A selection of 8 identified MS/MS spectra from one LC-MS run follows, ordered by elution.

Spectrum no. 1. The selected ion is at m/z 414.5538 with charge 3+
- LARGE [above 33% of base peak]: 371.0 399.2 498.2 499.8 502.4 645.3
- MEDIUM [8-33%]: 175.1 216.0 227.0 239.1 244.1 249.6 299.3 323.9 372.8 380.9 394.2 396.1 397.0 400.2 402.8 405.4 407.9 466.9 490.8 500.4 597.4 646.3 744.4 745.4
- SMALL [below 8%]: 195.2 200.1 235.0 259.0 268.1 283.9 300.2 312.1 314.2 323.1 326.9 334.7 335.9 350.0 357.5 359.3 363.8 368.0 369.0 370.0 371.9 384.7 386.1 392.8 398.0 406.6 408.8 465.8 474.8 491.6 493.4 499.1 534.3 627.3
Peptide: THAYTAVVSHR
Est. probability: 99%
Other candidates: -
Chemical formula: C54H84N18O16
Calculated mass: 1240.6313 Da
Precursor error: +6.7 ppm
Labelled peaks: y(1) (175.1), y(2) (312.1), y(3) (399.2), y(4) (498.2), y(4)++ (249.6), y(5) (597.4), y(5)++ (299.3), y(6)++ (334.7), y(8)++ (466.9), y(9)++ (502.4), y(10)+++ (380.9), b(2) (239.1), b(6) (645.3), b(7) (744.4), b(7)++ (372.8), b(9)++ (465.8), b(10)++ (534.3), b(6)-H2O (627.3), y(3) iso1 (400.2), y(4) iso1 (499.1), b(6) iso1 (646.3), b(7) iso1 (745.4)

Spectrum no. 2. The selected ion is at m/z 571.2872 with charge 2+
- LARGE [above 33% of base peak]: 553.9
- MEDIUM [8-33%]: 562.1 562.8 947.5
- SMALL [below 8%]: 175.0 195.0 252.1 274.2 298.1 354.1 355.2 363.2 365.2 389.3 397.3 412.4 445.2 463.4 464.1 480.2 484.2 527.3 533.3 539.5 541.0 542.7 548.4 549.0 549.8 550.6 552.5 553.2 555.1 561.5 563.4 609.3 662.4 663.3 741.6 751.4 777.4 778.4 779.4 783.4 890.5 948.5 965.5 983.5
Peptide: GHGLDEGLSTR
Est. probability: 95%
Other candidates: GHGLDEGISTR [5%]
Mass alone cannot separate the I and L versions.
Chemical formula: C46H76N16O18
Calculated mass: 1140.5523 Da
Precursor error: +6.6 ppm
Labelled peaks for the first candidate: y(5) (533.3), y(6) (662.4), y(7) (777.4), y(9) (947.5), y(10)++ (542.7), b(2) (195.0), b(5) (480.2), prec-H2O++ (562.1), y(6) iso1 (663.3), y(7) iso1 (778.4), y(9) iso1 (948.5)

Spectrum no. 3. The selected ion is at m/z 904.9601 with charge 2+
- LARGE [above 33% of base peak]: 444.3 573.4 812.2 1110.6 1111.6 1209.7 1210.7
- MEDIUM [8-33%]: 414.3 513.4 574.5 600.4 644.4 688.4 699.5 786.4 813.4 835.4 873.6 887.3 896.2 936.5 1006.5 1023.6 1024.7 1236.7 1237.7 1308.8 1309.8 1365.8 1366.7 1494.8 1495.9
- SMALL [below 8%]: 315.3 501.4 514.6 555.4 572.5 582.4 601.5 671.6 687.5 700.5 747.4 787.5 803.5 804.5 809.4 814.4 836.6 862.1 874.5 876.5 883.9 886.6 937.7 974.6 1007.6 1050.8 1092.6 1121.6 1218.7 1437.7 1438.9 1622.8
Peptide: SVKGEVVSSTFDEPATR
Est. probability: 99%
Other candidates: -
Chemical formula: C77H125N21O29
Calculated mass: 1807.8952 Da
Precursor error: +5.8 ppm
Labelled peaks: y(4) (444.3), y(5) (573.4), y(6) (688.4), y(7) (835.4), y(8) (936.5), y(9) (1023.6), y(10) (1110.6), y(11) (1209.7), y(12) (1308.8), y(13) (1437.7), y(14) (1494.8), y(15) (1622.8), y(15)++ (812.2), b(3) (315.3), b(5) (501.4), b(6) (600.4), b(7) (699.5), b(8) (786.4), b(9) (873.6), b(10) (974.6), b(11) (1121.6), b(12) (1236.7), b(13) (1365.8), y(5)-H2O (555.4), y(9)-NH3 (1006.5), y(10)-H2O (1092.6), b(6)-H2O (582.4), b(12)-H2O (1218.7), a(6) (572.5), a(7) (671.6), prec-H2O++ (896.2), y(5) iso1 (574.5), b(6) iso1 (601.5), b(7) iso1 (700.5), b(8) iso1 (787.5), y(7) iso1 (836.6), b(9) iso1 (874.5), y(8) iso1 (937.7), y(9)-NH3 iso1 (1007.6), y(9) iso1 (1024.7), y(10) iso1 (1111.6), y(11) iso1 (1210.7), b(12) iso1 (1237.7), y(12) iso1 (1309.8), b(13) iso1 (1366.7), y(13) iso1 (1438.9), y(14) iso1 (1495.9)

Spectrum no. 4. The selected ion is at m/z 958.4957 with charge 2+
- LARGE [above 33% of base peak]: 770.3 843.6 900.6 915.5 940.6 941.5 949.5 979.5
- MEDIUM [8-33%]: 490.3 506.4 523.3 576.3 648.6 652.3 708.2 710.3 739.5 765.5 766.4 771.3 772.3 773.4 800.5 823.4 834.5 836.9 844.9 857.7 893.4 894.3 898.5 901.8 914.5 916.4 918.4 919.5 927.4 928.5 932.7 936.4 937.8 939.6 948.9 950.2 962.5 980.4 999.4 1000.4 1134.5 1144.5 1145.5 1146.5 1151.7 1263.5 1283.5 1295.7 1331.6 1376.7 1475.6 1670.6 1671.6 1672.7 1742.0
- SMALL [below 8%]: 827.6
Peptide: INPVVIEGDSFHRYNR
Est. probability: 90%
Other candidates: -
Chemical formula: C85H130N26O25
Calculated mass: 1914.9700 Da
Precursor error: +3.5 ppm
Labelled peaks: y(7) (979.5), y(9) (1151.7), y(9)++ (576.3), y(14)++ (844.9), b(5) (523.3), b(7) (765.5), b(9) (937.8), b(15) (1742.0), y(7)-NH3 (962.5), y(9)-NH3 (1134.5), y(10)-NH3 (1263.5), y(11)-NH3 (1376.7), y(12)-NH3 (1475.6), b(5)-NH3 (506.4), b(9)-H2O (919.5), prec-H2O++ (949.5), y(7) iso1 (980.4)

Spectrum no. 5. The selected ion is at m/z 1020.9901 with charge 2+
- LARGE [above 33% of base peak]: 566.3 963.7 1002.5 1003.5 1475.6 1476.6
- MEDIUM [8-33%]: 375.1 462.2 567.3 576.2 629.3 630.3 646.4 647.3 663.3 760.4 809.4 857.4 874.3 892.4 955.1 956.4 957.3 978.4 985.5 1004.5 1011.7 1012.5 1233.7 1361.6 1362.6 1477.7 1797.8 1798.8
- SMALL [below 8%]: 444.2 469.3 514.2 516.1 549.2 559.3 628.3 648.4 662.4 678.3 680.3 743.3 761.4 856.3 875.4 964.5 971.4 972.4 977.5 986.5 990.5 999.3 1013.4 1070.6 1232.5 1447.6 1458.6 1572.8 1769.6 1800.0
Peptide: DRATYAMFNYQNPPQPK
Est. probability: 99%
Other candidates: -
Chemical formula: C91H133N25O27S
Calculated mass: 2039.9523 Da
Precursor error: +6.5 ppm
Labelled peaks: y(4) (469.3), y(5) (566.3), y(6) (680.3), y(8) (971.4), y(10) (1232.5), y(16)++ (963.7), b(4) (444.2), b(6) (678.3), b(7) (809.4), b(8) (956.4), b(9) (1070.6), b(10) (1233.7), b(11) (1361.6), b(12) (1475.6), b(13) (1572.8), b(15) (1797.8), y(5)-NH3 (549.2), y(6)-H2O (662.4), y(6)-NH3 (663.3), b(12)-NH3 (1458.6), a(12) (1447.6), prec-H2O++ (1011.7), y(5) iso1 (567.3), b(8) iso1 (957.3), b(11) iso1 (1362.6), b(12) iso1 (1476.6), b(15) iso1 (1798.8)

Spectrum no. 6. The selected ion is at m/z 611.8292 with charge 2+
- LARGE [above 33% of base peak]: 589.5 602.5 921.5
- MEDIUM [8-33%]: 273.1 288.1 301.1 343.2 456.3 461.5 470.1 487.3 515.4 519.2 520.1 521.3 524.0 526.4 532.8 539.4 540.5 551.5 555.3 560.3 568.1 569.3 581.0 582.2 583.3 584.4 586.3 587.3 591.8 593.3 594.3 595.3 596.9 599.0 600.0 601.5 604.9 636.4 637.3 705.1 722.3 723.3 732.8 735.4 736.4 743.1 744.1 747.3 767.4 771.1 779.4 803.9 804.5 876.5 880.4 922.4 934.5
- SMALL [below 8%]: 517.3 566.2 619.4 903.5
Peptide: GFDVGQYLPVK
Est. probability: 99%
Other candidates: -
Chemical formula: C58H87N13O16
Calculated mass: 1221.6394 Da
Precursor error: +3.7 ppm
Labelled peaks: y(3) (343.2), y(4) (456.3), y(5) (619.4), y(6) (747.3), y(7) (804.5), y(8) (903.5), b(7) (767.4), b(8) (880.4), b(6)-H2O (586.3), prec-H2O++ (602.5)

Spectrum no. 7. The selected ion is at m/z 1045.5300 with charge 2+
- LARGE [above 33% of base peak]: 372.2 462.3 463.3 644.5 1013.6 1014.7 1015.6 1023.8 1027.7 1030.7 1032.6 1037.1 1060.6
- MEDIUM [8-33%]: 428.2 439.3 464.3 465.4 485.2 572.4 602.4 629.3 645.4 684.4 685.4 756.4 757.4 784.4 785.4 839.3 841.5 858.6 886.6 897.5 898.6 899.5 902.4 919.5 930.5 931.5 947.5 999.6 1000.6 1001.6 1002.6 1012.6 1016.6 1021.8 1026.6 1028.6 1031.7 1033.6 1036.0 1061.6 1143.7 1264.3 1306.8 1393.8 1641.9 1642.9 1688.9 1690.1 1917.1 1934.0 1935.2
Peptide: RYETFSYLPPFSAEQVR
Est. probability: 99%
Other candidates: -
Chemical formula: C97H140N24O28
Calculated mass: 2089.0269 Da
Precursor error: +8.9 ppm
Labelled peaks: y(5) (602.4), y(9) (1030.7), y(10) (1143.7), y(10)++ (572.4), y(11) (1306.8), y(12) (1393.8), y(14) (1641.9), y(16) (1934.0), b(6) (784.4), b(7) (947.5), b(8) (1060.6), b(14) (1688.9), y(9)-H2O (1012.6), y(16)-NH3 (1917.1), b(7)-NH3 (930.5), a(6) (756.4), a(7) (919.5), b(7)-NH3 iso1 (931.5), y(9) iso1 (1031.7), b(8) iso1 (1061.6), y(14) iso1 (1642.9), b(14) iso1 (1690.1), y(16) iso1 (1935.2)

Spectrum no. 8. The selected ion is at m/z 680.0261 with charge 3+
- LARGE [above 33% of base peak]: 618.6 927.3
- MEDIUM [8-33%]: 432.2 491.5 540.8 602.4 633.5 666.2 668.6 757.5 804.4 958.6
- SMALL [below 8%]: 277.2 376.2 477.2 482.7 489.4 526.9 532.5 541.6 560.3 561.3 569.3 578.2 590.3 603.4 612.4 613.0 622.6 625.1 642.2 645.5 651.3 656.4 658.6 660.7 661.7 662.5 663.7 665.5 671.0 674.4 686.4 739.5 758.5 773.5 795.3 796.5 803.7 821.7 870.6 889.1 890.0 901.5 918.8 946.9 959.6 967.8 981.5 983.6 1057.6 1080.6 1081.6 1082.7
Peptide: NAPNELRDAVGQVIEGLDK
Est. probability: 99%
Other candidates: -
Chemical formula: C86H144N26O31
Calculated mass: 2037.0491 Da
Precursor error: +3.6 ppm
Labelled peaks: y(4) (432.2), y(5) (561.3), y(6) (674.4), y(7) (773.5), y(8) (901.5), y(9) (958.6), y(10) (1057.6), y(17)++ (927.3), y(17)+++ (618.6), b(9) (981.5), b(9)++ (491.5), b(10) (1080.6), b(10)++ (540.8), b(11)++ (569.3), b(12)++ (633.5), b(14)++ (739.5), b(17)++ (889.1), y(6)-H2O (656.4), y(9) iso1 (959.6), b(10) iso1 (1081.6)

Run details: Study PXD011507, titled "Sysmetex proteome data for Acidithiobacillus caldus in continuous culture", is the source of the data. Material from Acidithiobacillus caldus was analysed. The sample: strain: DSM 8584; genome: GCF_000175575.2; setting: axenic continuous culture, 38 °C; medium: Mackintosh basal salt medium with 5 mM potassium tetrathionate, pH 2.0. Proteins were cut into peptides with trypsin. Instrument: LTQ Orbitrap Elite, CID. The fragment scans are low resolution (about ±0.5 m/z).